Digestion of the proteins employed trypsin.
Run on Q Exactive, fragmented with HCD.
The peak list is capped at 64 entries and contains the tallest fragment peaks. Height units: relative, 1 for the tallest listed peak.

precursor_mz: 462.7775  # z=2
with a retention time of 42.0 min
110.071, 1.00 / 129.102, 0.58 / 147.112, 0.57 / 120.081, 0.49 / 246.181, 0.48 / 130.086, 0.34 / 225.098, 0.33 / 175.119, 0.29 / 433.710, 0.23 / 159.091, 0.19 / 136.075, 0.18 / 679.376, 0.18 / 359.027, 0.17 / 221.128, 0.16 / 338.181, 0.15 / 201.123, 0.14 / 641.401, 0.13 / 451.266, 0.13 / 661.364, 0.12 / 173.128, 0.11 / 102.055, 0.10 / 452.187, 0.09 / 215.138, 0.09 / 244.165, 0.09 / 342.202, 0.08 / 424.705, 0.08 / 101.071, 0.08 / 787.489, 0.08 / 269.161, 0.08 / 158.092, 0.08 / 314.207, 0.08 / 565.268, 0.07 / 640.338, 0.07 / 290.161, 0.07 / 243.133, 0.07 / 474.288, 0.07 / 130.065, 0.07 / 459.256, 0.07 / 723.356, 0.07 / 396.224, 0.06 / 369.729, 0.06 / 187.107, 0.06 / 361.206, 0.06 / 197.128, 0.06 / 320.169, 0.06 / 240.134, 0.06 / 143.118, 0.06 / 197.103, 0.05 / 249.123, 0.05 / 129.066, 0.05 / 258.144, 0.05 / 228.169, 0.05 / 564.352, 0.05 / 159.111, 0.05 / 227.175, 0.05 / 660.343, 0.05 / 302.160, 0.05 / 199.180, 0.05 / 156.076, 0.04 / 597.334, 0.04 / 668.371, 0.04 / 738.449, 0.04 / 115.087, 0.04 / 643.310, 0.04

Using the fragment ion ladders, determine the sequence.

The precursor has m/z 462.7775 and charge 2+, which gives a neutral mass of 923.540 Da.

y-ion series, C-terminus onward, starting at 19.018 (water plus a proton):
y1 147.112: +128.094 = K
y2 246.181: +99.069 = V
y3 361.206: +115.025 = D
y4 474.288: +113.082 = L/I
y(n) 787.489: +313.201 = a gap, not read here
Remainder from the last y ion to MH+: 137.06 = H

Here is the b series, read from the N-terminus and starting from a proton (1.007):
b2 225.098: +224.091 = tentatively H + S, order unknown
b3 338.181: +113.083 = L/I
b4 451.266: +113.085 = L/I
b5 564.352: +113.086 = L/I
b6 679.376: +115.024 = D
Between the last b ion and the whole peptide (MH+ - H2O): 227.16 = tentatively K + V, order unknown

Across the two ladders, b 225.098 to the complement of y 787.489: 87.03 = S

This spectrum was matched to HSILLDVK, which has a computed mass of 923.544 Da. The mass differences alone cannot distinguish L from I.

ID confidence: near certain, 99%
Explained peaks:
- y1, 147.112
- y2, 246.181
- y3, 361.206
- y4, 474.288
- y7, 787.489
- b2, 225.098
- b3, 338.181
- b4, 451.266
- b5, 564.352
- b6, 679.376
- y1-H2O, 129.102
- y1-NH3, 130.086
- y2-H2O, 228.169
- b3-H2O, 320.169
- b6-H2O, 661.364
- a2, 197.103
- internal SI-CO, 173.128
- internal IL-CO, 199.180
- internal SI, 201.123
- internal IL, 227.175
- internal SIL, 314.207
- internal LLD, 342.202
- immonium H, 110.071